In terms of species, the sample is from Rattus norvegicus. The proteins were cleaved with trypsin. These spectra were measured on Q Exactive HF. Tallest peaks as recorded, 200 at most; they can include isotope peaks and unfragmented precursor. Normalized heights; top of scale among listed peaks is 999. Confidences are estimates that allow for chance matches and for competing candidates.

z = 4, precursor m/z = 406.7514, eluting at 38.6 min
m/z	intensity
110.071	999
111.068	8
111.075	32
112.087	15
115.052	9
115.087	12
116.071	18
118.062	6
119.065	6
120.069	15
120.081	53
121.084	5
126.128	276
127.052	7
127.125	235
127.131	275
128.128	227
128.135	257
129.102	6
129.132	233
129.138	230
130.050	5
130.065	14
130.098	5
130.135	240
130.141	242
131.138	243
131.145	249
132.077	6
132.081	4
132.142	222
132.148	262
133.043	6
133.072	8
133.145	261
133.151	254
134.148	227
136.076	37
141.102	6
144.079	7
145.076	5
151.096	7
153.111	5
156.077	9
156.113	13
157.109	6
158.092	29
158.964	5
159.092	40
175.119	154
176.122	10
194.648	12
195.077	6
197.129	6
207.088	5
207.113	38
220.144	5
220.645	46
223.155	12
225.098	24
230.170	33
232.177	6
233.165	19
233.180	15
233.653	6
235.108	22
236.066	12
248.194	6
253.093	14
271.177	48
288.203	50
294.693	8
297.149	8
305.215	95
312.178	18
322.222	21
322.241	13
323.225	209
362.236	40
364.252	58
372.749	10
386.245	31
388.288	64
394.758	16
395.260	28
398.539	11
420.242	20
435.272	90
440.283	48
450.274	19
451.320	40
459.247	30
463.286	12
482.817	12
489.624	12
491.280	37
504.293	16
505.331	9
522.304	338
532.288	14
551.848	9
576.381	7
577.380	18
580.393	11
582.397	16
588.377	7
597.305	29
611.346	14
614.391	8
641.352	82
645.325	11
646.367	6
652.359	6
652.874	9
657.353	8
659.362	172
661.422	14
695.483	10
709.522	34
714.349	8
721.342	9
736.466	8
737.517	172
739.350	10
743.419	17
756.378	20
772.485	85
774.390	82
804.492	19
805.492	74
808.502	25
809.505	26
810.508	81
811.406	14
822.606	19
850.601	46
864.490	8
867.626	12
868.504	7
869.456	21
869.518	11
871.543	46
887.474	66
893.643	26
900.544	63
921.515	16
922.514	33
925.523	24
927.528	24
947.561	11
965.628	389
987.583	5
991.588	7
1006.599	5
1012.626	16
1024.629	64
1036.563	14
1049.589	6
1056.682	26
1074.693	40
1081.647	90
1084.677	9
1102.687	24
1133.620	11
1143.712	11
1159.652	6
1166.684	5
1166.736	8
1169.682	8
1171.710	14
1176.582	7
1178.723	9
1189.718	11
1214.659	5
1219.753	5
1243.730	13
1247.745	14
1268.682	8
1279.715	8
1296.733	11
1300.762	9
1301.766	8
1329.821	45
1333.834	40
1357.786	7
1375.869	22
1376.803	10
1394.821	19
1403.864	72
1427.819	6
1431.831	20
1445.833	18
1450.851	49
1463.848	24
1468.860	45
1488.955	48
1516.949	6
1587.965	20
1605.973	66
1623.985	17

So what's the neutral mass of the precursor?
1622.976 Da, from (m/z − 1.00728) × 4.

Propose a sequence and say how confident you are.
[TMTpro]-K[TMTpro]IN[Deamidated]HSFLR
Confidence: 99%

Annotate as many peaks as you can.
immonium H = 110.071, b3+ = 965.628, y4+ = 522.304, reporter ion = 126.128, reporter ion = 127.131, reporter ion = 132.148, reporter ion = 133.145, reporter ion = 128.135, reporter ion = 133.151, reporter ion = 131.145, reporter ion = 131.138, reporter ion = 130.141, reporter ion = 130.135, reporter ion = 127.125, reporter ion = 129.132, reporter ion = 129.138, reporter ion = 134.148, reporter ion = 128.128, reporter ion = 132.142, b1+ = 737.517, y5+ = 659.362, y1+ = 175.119, whole tag = 305.215, y3+ = 435.272, y6+ = 774.390, y5-H2O+ = 641.352, y7+ = 887.474, immonium F = 120.081, y2+ = 288.203, y2-NH3+ = 271.177, b2+ = 850.601, a4+ = 1074.693, internal SF-CO = 207.113, a1+ = 709.522, immonium H isotope = 111.075, y1-NH3+ = 158.092, b4+ = 1102.687, internal HS = 225.098, internal SF = 235.108, y7-H2O+ = 869.456, y6-H2O+ = 756.378, a2+ = 822.606, parent+ = 1623.985, y4-H2O+ = 504.293, immonium R-NH3 = 112.087, b5-H2O+ = 1171.710, internal N[Deamidated]H = 253.093, b5+ = 1189.718, y1+ isotope = 176.122, b4++ = 551.848, b4-H2O+ = 1084.677, y1-H2O+ = 157.109, internal HS-H2O = 207.088, immonium F isotope = 121.084

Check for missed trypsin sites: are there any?
1 (after K1).

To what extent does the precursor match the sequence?
Expected m/z 406.7511; deviation +0.7 ppm.